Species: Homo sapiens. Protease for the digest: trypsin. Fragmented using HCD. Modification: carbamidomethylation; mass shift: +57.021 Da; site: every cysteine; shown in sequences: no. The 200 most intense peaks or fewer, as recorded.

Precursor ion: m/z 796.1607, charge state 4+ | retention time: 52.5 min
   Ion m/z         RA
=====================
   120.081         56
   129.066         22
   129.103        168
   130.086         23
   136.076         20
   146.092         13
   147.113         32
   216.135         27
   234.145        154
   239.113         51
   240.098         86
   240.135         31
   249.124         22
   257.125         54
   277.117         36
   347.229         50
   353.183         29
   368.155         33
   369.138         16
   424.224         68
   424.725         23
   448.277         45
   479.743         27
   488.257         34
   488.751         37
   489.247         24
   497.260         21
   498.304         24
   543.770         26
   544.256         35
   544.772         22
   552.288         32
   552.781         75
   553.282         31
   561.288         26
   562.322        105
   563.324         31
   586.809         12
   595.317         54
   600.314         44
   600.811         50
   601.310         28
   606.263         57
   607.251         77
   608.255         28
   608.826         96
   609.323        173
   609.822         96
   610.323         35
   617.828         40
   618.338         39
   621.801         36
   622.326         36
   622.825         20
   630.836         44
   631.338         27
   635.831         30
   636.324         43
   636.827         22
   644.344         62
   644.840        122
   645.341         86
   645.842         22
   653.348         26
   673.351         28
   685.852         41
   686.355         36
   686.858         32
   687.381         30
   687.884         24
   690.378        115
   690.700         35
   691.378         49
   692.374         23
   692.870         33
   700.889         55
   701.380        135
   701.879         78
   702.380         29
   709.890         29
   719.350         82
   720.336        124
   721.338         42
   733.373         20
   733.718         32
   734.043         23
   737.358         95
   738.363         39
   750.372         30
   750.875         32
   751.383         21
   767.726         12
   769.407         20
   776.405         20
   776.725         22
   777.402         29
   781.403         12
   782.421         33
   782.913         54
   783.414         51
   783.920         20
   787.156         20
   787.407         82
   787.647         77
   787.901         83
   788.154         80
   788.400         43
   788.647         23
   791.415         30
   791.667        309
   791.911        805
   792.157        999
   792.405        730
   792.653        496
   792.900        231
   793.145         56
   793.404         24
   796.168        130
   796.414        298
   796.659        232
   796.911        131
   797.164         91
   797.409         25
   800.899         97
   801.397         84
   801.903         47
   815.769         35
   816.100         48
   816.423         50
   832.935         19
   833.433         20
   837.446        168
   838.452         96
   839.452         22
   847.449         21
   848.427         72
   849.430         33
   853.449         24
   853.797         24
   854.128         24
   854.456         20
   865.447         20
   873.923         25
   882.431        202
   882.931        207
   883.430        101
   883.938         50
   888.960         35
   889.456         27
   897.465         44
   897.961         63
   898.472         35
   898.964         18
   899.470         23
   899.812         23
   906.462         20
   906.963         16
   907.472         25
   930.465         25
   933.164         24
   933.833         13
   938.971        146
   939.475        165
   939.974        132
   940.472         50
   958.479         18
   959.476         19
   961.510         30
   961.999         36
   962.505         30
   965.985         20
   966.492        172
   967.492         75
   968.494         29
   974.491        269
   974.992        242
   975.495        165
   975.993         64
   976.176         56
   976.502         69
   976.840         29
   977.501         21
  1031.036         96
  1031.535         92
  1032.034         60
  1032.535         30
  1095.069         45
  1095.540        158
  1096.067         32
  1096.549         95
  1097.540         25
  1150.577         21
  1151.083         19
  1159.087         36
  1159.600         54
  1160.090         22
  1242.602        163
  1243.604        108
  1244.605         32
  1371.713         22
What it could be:
#1 QQETHLKQQLALYTEKFEEFQNTLSK [firm]
Modifications: none
Formula: C142H221N37O46
Precursor mass error: +1.4 ppm
Explained intensity: 77%
Backbone bonds with an ion: 22 of 25
Protein match: Alpha-taxilin (TXLNA, P40222)
Residues: 378-403
Neutral mass: 3180.614 Da
Stretches of unproven order: E3-H5
Peak annotations:
147.113 y1
234.145 y2
347.229 y3
448.277 y4
562.322 y5
690.378 y6
837.446 y7
966.492 y8
1095.540 y9
1242.602 y10
621.801 y10²⁺
685.852 y11²⁺
750.372 y12²⁺
800.899 y13²⁺
882.431 y14²⁺
938.971 y15²⁺
974.491 y16²⁺
1031.036 y17²⁺
1095.069 y18²⁺
1159.087 y19²⁺
815.769 y20³⁺
853.449 y21³⁺
257.125 b2
737.358 b6
865.447 b7
497.260 b8²⁺
561.288 b9²⁺
617.828 b10²⁺
653.348 b11²⁺
709.890 b12²⁺
791.415 b13²⁺
906.462 b15²⁺
129.103 y1-H2O
130.086 y1-NH3
216.135 y2-H2O
673.351 y6-NH3
873.923 y14-NH3²⁺
930.465 y15-NH3²⁺
965.985 y16-NH3²⁺
1150.577 y19-NH3²⁺
239.113 b2-H2O
240.098 b2-NH3
368.155 b3-H2O
369.138 b3-NH3
606.263 b5-H2O
607.251 b5-NH3
719.350 b6-H2O
720.336 b6-NH3
847.449 b7-H2O
848.427 b7-NH3
424.224 b7-H2O²⁺
488.257 b8-H2O²⁺
488.751 b8-NH3²⁺
552.288 b9-H2O²⁺
552.781 b9-NH3²⁺
608.826 b10-H2O²⁺
609.323 b10-NH3²⁺
644.344 b11-H2O²⁺
644.840 b11-NH3²⁺
700.889 b12-H2O²⁺
701.380 b12-NH3²⁺
782.421 b13-H2O²⁺
782.913 b13-NH3²⁺
832.935 b14-H2O²⁺
897.465 b15-H2O²⁺
897.961 b15-NH3²⁺
961.510 b16-H2O²⁺
961.999 b16-NH3²⁺
791.667 prec-H2O⁴⁺
791.911 prec-NH3⁴⁺
249.124 FE-CO internal
277.117 FE internal
498.304 LKQQ internal
120.081 immonium F
136.076 immonium Y
424.725 b7-H2O²⁺ iso1
553.282 b9-NH3²⁺ iso1
563.324 y5 iso1
608.255 b5-NH3 iso1
609.822 b10-NH3²⁺ iso1
610.323 b10-NH3²⁺ iso2
645.341 b11-NH3²⁺ iso1
645.842 b11-NH3²⁺ iso2
686.355 y11²⁺ iso1
686.858 y11²⁺ iso2
691.378 y6 iso1
701.879 b12-NH3²⁺ iso1
702.380 b12-NH3²⁺ iso2
721.338 b6-NH3 iso1
738.363 b6 iso1
750.875 y12²⁺ iso1
751.383 y12²⁺ iso2
783.414 b13-NH3²⁺ iso1
783.920 b13-NH3²⁺ iso2
792.157 prec-NH3⁴⁺ iso1
792.405 prec-NH3⁴⁺ iso2
792.653 prec-NH3⁴⁺ iso3
801.397 y13²⁺ iso1
801.903 y13²⁺ iso2
816.100 y20³⁺ iso1
833.433 b14-H2O²⁺ iso1
838.452 y7 iso1
839.452 y7 iso2
849.430 b7-NH3 iso1
882.931 y14²⁺ iso1
883.430 y14²⁺ iso2
883.938 y14²⁺ iso3
906.963 b15²⁺ iso1
907.472 b15²⁺ iso2
939.475 y15²⁺ iso1
939.974 y15²⁺ iso2
940.472 y15²⁺ iso3
962.505 b16-NH3²⁺ iso1
967.492 y8 iso1
968.494 y8 iso2
974.992 y16²⁺ iso1
975.495 y16²⁺ iso2
975.993 y16²⁺ iso3
1031.535 y17²⁺ iso1
1032.034 y17²⁺ iso2
1032.535 y17²⁺ iso3
1096.549 y9 iso1
1151.083 y19-NH3²⁺ iso1
1243.604 y10 iso1
1244.605 y10 iso2